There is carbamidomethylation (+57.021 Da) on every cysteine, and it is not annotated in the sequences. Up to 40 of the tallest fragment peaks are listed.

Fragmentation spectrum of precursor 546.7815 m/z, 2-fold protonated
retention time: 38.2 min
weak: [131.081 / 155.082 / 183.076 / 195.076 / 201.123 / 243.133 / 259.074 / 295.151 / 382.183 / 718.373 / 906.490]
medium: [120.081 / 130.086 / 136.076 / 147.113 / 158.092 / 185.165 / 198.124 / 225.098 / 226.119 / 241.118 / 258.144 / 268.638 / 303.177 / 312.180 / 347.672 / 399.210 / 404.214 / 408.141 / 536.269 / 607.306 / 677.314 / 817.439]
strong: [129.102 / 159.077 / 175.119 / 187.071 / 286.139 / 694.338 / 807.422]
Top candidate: DAVLSAHSHR
Estimated probability: 99%
Elemental formula: C45H73N17O15
Monoisotopic mass: 1091.5472 Da
Mass error: +1.1 ppm
Bond coverage: 8 of 9
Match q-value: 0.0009
Termini: one end was not made by the enzyme
Interpreted peaks: 175.119 y1 | 312.180 y2 | 399.210 y3 | 536.269 y4 | 607.306 y5 | 694.338 y6 | 347.672 y6 2+ | 807.422 y7 | 404.214 y7 2+ | 906.490 y8 | 187.071 b2 | 286.139 b3 | 158.092 y1-NH3 | 295.151 y2-NH3 | 382.183 y3-NH3 | 677.314 y6-NH3 | 159.077 a2 | 258.144 a3 | 201.123 internal-LS | 225.098 internal-HS

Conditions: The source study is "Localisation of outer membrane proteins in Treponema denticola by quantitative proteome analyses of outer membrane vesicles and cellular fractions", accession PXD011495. The sample under study is from Treponema denticola ATCC 35405. The sample: strain: ATCC 35405. Proteins were cut into peptides with trypsin. The mass spectrometer was Q Exactive.